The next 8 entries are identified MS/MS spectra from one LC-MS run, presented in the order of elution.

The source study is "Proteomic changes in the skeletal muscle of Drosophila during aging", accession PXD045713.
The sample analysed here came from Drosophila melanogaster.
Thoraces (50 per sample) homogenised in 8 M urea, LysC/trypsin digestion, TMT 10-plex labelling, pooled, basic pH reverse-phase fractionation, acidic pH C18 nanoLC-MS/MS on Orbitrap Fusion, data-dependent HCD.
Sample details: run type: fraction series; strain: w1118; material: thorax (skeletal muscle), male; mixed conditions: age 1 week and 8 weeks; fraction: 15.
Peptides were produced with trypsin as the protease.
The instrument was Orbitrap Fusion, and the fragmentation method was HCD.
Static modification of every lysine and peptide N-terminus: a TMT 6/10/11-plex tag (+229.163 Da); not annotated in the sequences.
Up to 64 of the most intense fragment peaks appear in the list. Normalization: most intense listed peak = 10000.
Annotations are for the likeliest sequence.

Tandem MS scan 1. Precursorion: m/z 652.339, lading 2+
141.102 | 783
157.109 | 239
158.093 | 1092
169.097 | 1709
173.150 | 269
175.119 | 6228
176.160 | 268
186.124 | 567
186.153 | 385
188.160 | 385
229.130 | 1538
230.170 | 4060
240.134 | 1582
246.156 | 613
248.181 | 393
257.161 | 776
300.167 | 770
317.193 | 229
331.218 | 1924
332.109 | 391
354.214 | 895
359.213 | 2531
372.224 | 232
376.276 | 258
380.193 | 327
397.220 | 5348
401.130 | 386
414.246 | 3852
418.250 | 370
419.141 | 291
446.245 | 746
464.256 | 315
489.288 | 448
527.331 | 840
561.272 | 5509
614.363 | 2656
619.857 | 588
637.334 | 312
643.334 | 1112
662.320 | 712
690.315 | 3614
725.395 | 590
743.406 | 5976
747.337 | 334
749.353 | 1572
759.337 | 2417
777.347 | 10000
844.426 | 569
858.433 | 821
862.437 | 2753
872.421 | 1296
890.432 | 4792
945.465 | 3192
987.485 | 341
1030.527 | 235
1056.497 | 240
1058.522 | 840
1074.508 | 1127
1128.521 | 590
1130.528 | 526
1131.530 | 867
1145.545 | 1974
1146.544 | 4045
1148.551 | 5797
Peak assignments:
175.119,y1 +R
246.156,y2 +A
317.193,y3 +A
414.246,y4 +P
527.331,y5 +I
614.363,y6 +S
743.406,y7 +E
858.433,y8 +D
945.465,y9 +S
359.213,b1 +E
446.245,b2 +S
561.272,b3 +D
690.315,b4 +E
777.347,b5 +S
890.432,b6 +I
987.485,b7 +P
1058.522,b8 +A
157.109,y1-H2O
158.093,y1-NH3
229.130,y2-NH3
300.167,y3-NH3
397.220,y4-NH3
725.395,y7-H2O
759.337,b5-H2O
872.421,b6-H2O
331.218,a1
418.250,a2
662.320,a4
749.353,a5
862.437,a6
1030.527,a8
643.334,p-H2O²⁺
141.102,internal PA-CO
169.097,internal PA
240.134,internal PAA
332.109,internal SDE
419.141,internal SDES
230.170,intact tag
First choice: ESDESIPAAR (almost certain)
Source protein: Fatty acyl-CoA reductase (Dmel\CG1441, Q7K3T3) | Residues: 476-485

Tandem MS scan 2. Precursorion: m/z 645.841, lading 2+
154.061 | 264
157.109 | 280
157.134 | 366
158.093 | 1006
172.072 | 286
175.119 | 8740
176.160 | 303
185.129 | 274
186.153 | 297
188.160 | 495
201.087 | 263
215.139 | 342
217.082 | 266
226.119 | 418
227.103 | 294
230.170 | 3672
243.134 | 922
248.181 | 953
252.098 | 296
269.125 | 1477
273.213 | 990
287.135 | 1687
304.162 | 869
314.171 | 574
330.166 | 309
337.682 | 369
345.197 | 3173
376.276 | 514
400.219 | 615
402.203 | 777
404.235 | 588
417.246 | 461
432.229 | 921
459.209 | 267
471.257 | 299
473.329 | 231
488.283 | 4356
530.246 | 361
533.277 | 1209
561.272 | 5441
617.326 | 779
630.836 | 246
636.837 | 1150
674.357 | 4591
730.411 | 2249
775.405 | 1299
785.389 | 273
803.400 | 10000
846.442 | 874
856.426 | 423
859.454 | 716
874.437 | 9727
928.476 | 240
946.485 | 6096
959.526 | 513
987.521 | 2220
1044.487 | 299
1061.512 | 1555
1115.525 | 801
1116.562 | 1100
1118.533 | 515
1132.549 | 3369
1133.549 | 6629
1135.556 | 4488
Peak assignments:
175.119,y1 +R
304.162,y2 +E
417.246,y3 +L
488.283,y4 +A
617.326,y5 +E
730.411,y6 +L
859.454,y7 +E
946.485,y8 +S
345.197,b1 +D
432.229,b2 +S
561.272,b3 +E
674.357,b4 +L
803.400,b5 +E
874.437,b6 +A
987.521,b7 +L
1116.562,b8 +E
157.109,y1-H2O
158.093,y1-NH3
287.135,y2-NH3
400.219,y3-NH3
471.257,y4-NH3
928.476,y8-H2O
785.389,b5-H2O
856.426,b6-H2O
404.235,a2
533.277,a3
775.405,a5
846.442,a6
959.526,a7
636.837,p-H2O²⁺
157.134,internal AL-CO
185.129,internal AL
201.087,internal EA
215.139,internal EL-CO
217.082,internal SE
243.134,internal EL
314.171,internal LEA
330.166,internal SEL
459.209,internal SELE
230.170,intact tag
First choice: DSELEALER (highly likely); alternatively DSELEAIER (less likely)
The I/L forms fit the peaks equally well.

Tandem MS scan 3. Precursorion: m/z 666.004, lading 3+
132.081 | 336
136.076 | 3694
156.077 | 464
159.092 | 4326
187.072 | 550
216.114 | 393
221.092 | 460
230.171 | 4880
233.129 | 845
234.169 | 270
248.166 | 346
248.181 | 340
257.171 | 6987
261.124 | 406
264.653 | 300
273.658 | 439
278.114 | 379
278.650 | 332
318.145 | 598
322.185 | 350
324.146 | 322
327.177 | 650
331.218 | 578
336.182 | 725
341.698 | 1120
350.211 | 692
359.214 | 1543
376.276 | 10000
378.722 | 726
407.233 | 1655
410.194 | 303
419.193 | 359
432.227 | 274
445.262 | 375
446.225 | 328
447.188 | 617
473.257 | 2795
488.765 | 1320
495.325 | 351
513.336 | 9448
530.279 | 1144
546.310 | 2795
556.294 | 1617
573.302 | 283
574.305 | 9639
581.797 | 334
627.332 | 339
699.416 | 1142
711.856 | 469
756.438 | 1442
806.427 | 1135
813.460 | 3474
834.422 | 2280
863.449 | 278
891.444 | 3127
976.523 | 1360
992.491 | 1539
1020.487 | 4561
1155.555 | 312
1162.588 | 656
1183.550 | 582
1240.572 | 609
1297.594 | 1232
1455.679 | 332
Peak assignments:
376.276,y1 +K
513.336,y2 +H
257.171,y2²⁺
699.416,y3 +W
350.211,y3²⁺
756.438,y4 +G
378.722,y4²⁺
813.460,y5 +G
407.233,y5²⁺
976.523,y6 +Y
488.765,y6²⁺
1162.588,y8 +GE
581.797,y8²⁺
711.856,y10²⁺ +PY
359.214,b1 +E
473.257,b2 +N
574.305,b3 +T
834.422,b5 +PY
891.444,b6 +G
1020.487,b7 +E
1183.550,b8 +Y
1240.572,b9 +G
1297.594,b10 +G
495.325,y2-H2O
341.698,y3-NH3²⁺
556.294,b3-H2O
331.218,a1
445.262,a2
546.310,a3
806.427,a5
863.449,a6
992.491,a7
1155.555,a8
187.072,internal GE
221.092,internal YG
233.129,internal PY-CO
261.124,internal PY
278.114,internal YGG
318.145,internal PYG
324.146,internal WH
419.193,internal TPYG
447.188,internal PYGE
136.076,Imm-Y
159.092,Imm-W
230.171,intact tag
First choice: ENTPYGEYGGWHK (almost certain)
Source protein: Kinesin light chain (Klc, P46824) | Residues: 415-427

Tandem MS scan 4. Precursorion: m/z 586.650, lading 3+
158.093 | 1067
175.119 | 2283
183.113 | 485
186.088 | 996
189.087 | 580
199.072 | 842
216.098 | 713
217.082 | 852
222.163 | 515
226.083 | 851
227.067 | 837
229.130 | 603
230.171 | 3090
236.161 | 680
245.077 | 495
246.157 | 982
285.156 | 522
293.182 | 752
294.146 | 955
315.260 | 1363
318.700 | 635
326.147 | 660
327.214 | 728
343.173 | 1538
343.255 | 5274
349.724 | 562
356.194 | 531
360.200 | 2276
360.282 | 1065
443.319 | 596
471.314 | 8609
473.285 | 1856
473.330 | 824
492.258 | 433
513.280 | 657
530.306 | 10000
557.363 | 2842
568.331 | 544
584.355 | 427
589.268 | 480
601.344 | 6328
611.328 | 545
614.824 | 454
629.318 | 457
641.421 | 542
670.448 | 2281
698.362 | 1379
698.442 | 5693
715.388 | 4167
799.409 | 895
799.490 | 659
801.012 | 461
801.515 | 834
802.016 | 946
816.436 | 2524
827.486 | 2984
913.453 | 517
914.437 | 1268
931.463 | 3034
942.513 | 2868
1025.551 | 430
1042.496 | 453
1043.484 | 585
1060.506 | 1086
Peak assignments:
175.119,y1 +R
246.157,y2 +A
360.200,y3 +N
473.285,y4 +L
530.306,y5 +G
601.344,y6 +A
715.388,y7 +N
816.436,y8 +T
931.463,y9 +D
1060.506,y10 +E
343.255,b1 +L
471.314,b2 +Q
698.442,b4 +NL
827.486,b5 +E
942.513,b6 +D
158.093,y1-NH3
229.130,y2-NH3
343.173,y3-NH3
513.280,y5-NH3
698.362,y7-NH3
799.409,y8-NH3
913.453,y9-H2O
914.437,y9-NH3
1042.496,y10-H2O
1043.484,y10-NH3
568.331,b3-NH3
1025.551,b7-H2O
315.260,a1
443.319,a2
557.363,a3
670.448,a4
799.490,a5
186.088,internal NA
189.087,internal DT-CO
199.072,internal DT-H2O
216.098,internal TN
217.082,internal DT
227.067,internal ED-H2O
245.077,internal ED
285.156,internal GLN
356.194,internal QNL
230.171,intact tag
First choice: LQNLEDTNAGLNAR (almost certain)
Source protein: Lamin-C (LamC, Q03427) | Residues: 321-334

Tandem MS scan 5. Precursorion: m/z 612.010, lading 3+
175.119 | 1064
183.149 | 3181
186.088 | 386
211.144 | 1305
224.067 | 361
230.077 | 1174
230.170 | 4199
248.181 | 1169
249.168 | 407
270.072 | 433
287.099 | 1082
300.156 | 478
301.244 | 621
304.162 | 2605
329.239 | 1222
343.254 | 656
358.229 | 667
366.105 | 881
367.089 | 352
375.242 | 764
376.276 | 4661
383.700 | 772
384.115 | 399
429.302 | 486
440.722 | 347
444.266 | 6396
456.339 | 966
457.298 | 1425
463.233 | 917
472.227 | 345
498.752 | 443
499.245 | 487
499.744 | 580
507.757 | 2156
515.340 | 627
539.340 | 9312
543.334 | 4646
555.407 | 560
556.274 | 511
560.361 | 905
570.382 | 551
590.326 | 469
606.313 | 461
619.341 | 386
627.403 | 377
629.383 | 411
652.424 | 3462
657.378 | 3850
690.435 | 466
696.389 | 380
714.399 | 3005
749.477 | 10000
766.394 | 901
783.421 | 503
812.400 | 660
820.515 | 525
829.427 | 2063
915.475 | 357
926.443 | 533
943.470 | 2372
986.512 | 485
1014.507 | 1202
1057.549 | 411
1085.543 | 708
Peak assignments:
376.276,y1 +K
539.340,y2 +Y
652.424,y3 +L
749.477,y4 +P
375.242,y4²⁺
820.515,y5 +A
329.239,b1 +V
444.266,b2 +D
543.334,b3 +V
657.378,b4 +N
714.399,b5 +G
829.427,b6 +D
943.470,b7 +N
1014.507,b8 +A
1085.543,b9 +A
696.389,b5-H2O
812.400,b6-NH3
926.443,b7-NH3
301.244,a1
515.340,a3
629.383,a4
915.475,a7
986.512,a8
1057.549,a9
183.149,internal PL-CO
186.088,internal NA
211.144,internal PL
230.077,internal DN
287.099,internal NGD
230.170,intact tag
First choice: VDVNGDNAAPLYK (almost certain)

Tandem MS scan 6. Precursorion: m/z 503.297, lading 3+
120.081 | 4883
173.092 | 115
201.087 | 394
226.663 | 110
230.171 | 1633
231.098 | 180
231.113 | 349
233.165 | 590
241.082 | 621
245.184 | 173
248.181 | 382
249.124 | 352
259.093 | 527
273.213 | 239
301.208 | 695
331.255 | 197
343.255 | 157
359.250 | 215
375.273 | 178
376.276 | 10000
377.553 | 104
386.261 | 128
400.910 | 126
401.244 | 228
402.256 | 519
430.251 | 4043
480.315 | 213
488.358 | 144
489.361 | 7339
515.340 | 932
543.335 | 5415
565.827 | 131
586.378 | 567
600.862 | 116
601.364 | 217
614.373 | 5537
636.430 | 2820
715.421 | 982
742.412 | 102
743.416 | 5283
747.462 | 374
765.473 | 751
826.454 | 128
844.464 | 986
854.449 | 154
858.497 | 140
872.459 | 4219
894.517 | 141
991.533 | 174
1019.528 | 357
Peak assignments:
376.276,y1 +K
489.361,y2 +L
245.184,y2²⁺
636.430,y3 +F
765.473,y4 +E
894.517,y5 +E
301.208,b1 +A
430.251,b2 +E
543.335,b3 +L
614.373,b4 +A
743.416,b5 +E
872.459,b6 +E
1019.528,b7 +F
359.250,y1-NH3
747.462,y4-H2O
854.449,b6-H2O
273.213,a1
402.256,a2
515.340,a3
586.378,a4
715.421,a5
844.464,a6
991.533,a7
173.092,internal AE-CO
201.087,internal AE
231.098,internal EE-CO
241.082,internal EE-H2O
259.093,internal EE
120.081,Imm-F
230.171,intact tag
First choice: AELAEEFLK (almost certain)
Source protein: Ubiquitin-conjugating enzyme E2-18 kDa (Ubc10, Q7K738) | Residues: 123-131

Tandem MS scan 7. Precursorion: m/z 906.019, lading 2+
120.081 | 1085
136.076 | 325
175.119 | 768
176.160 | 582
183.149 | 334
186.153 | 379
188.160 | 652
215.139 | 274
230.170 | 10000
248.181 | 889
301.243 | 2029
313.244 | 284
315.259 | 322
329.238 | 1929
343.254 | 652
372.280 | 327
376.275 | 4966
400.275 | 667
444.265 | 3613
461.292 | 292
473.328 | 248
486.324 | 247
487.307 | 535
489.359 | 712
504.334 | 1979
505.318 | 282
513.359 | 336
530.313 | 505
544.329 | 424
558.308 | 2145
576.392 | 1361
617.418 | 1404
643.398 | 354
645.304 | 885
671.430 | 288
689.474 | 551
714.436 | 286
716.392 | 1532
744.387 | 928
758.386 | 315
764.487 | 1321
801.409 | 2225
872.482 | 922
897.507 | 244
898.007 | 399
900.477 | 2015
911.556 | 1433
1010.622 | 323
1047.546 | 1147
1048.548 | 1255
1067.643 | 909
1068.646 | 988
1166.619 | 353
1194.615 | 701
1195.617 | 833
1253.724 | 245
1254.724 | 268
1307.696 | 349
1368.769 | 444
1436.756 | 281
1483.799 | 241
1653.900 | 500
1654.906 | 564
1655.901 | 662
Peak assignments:
376.275,y1 +K
504.334,y2 +Q
617.418,y3 +L
764.487,y4 +F
911.556,y5 +F
1010.622,y6 +V
1067.643,y7 +G
1253.724,y8 +W
329.238,b1 +V
444.265,b2 +D
558.308,b3 +N
744.387,b4 +W
801.409,b5 +G
900.477,b6 +V
1047.546,b7 +F
1194.615,b8 +F
1307.696,b9 +L
486.324,y2-H2O
487.307,y2-NH3
301.243,a1
530.313,a3
716.392,a4
872.482,a6
1166.619,a8
897.507,p-NH3²⁺
120.081,Imm-F
230.170,intact tag
898.007,p-NH3²⁺ isotope
1048.548,b7 isotope
1068.646,y7 isotope
1195.617,b8 isotope
1254.724,y8 isotope
First choice: VDNWGVFFLQK (almost certain)
Source protein: Centrosome-associated zinc finger protein Cp190 (Cp190, Q24478) | Residues: 9-19

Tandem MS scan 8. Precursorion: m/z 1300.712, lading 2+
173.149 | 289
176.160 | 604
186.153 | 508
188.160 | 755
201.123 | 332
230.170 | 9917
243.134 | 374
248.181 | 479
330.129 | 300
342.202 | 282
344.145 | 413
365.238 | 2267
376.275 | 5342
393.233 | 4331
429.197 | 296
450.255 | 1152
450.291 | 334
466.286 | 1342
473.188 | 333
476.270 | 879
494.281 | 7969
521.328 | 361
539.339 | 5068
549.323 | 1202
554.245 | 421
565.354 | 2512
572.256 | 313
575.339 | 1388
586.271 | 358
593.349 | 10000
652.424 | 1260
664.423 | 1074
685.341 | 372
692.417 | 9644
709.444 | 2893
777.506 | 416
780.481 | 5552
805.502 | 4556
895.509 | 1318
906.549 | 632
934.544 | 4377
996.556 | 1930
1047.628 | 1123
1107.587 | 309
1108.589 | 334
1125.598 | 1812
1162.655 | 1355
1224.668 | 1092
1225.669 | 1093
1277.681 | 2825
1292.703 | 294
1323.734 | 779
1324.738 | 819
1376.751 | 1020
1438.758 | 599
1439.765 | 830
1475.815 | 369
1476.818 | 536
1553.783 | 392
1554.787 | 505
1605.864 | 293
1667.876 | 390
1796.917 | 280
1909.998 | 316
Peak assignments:
376.275,y1 +K
539.339,y2 +Y
652.424,y3 +L
709.444,y4 +G
780.481,y5 +A
895.509,y6 +D
996.556,y7 +T
1125.598,y8 +E
1224.668,y9 +V
1323.734,y10 +V
1438.758,y11 +D
1553.783,y12 +D
393.233,b1 +Y
494.281,b2 +T
593.349,b3 +V
692.417,b4 +V
805.502,b5 +L
934.544,b6 +E
1047.628,b7 +L
1162.655,b8 +D
1277.681,b9 +D
1376.751,b10 +V
1475.815,b11 +V
521.328,y2-H2O
1107.587,y8-H2O
476.270,b2-H2O
575.339,b3-H2O
365.238,a1
466.286,a2
565.354,a3
664.423,a4
777.506,a5
906.549,a6
201.123,internal TV
243.134,internal LE
330.129,internal DDV
342.202,internal VLE
344.145,internal LDD
429.197,internal DDVV
473.188,internal ELDD
230.170,intact tag
1108.589,y8-H2O isotope
1225.669,y9 isotope
1324.738,y10 isotope
1439.765,y11 isotope
1476.818,b11 isotope
1554.787,y12 isotope
First choice: YTVVLELDDVVETDAGLYK (almost certain)